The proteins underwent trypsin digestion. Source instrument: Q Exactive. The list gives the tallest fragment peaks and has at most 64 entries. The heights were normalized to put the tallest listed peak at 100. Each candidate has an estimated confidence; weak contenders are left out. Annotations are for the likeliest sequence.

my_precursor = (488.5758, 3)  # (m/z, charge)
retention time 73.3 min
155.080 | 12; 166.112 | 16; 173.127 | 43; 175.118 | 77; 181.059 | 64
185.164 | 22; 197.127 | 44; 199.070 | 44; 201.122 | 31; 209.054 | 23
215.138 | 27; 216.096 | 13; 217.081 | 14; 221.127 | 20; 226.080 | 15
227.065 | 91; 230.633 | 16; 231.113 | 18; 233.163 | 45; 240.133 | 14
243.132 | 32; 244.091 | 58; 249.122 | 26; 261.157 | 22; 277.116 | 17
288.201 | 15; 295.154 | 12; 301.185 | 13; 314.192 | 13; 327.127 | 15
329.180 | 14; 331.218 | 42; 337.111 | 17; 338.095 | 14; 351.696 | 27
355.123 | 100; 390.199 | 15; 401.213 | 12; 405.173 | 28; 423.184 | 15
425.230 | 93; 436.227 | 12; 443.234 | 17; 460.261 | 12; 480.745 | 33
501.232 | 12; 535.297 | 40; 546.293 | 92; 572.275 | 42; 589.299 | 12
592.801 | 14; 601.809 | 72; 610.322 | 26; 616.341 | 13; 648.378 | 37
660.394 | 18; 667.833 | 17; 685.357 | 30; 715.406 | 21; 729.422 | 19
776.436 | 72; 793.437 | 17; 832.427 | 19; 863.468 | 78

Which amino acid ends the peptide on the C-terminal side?
Arginine [R].

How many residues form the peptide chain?
11 amino acid residues.

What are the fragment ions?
[(355.123, "b3-H2O"), (425.230, "y6++"), (546.293, "y8++"), (227.065, "b2-H2O"), (175.118, "y1"), (601.809, "y9-NH3++"), (244.091, "int. DQ"), (233.163, "int. FL-CO"), (572.275, "y4-NH3"), (331.218, "y2"), (480.745, "y7-H2O++"), (243.132, "int. LE"), (685.357, "y5-NH3"), (215.138, "int. LE-CO"), (351.696, "y5++"), (610.322, "y9++"), (249.122, "int. EF-CO"), (261.157, "int. FL"), (832.427, "y6-NH3"), (667.833, "y10++"), (277.116, "int. EF"), (443.234, "y3-NH3"), (166.112, "y2++"), (230.633, "y3++"), (390.199, "int. LEF"), (217.081, "a2"), (216.096, "int. DQ-CO"), (314.192, "y2-NH3"), (589.299, "y4"), (295.154, "y4++"), (460.261, "y3")]

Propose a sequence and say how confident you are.
EDQLEFLEERR (confident)

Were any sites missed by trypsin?
1 found, after R10.

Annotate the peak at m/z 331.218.
The signal at m/z 331.218 is annotated y2: the last 2 residues (RR), charge 1+.

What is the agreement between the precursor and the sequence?
+0.2 ppm, based on a calculated m/z of 488.5757.